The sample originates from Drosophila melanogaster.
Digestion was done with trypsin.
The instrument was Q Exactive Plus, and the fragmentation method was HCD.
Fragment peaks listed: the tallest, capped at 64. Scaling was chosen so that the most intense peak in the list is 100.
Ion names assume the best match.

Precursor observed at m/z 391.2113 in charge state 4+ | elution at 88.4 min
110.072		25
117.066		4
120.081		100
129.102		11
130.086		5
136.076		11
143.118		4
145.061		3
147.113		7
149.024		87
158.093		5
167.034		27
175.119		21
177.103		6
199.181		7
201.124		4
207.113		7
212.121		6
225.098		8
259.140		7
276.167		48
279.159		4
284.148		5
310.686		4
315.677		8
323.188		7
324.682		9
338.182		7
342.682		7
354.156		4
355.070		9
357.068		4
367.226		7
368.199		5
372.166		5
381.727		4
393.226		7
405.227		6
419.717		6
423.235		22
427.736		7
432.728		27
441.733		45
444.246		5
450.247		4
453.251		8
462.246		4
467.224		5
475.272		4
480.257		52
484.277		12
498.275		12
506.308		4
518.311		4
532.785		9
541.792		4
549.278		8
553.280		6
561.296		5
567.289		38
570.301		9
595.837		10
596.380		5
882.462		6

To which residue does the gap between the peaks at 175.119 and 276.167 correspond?
That is a gap of 101.048, so it matches threonine (T) (residue mass 101.048).

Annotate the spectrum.
175.12 is y(1), 276.17 is y(2), 423.24 is y(3), 212.12 is y(3)^2+, 480.26 is y(4), 567.29 is y(5), 284.15 is y(5)^2+, 595.84 is y(11)^2+, 372.17 is b(3), 342.68 is b(6)^2+, 882.46 is b(8), 441.73 is b(8)^2+, 498.28 is b(9)^2+, 541.79 is b(10)^2+, 570.30 is b(11)^2+, 158.09 is y(1)-17, 259.14 is y(2)-17, 405.23 is y(3)-18, 462.25 is y(4)-18, 549.28 is y(5)-18, 354.16 is b(3)-18, 432.73 is b(8)-18^2+, 532.79 is b(10)-18^2+, 561.30 is b(11)-18^2+, 207.11 is a(2), 117.07 is int SG-28, 145.06 is int SG, 201.12 is int IS, 225.10 is int SH, 110.07 is immonium H, 120.08 is immonium F

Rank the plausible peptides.
FSHGVRPTISGFTR
Assignment confidence: 99%

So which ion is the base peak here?
m/z 120.081: immonium F, the immonium ion of phenylalanine.

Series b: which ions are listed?
b3, b6, b8, b9, b10 and b11.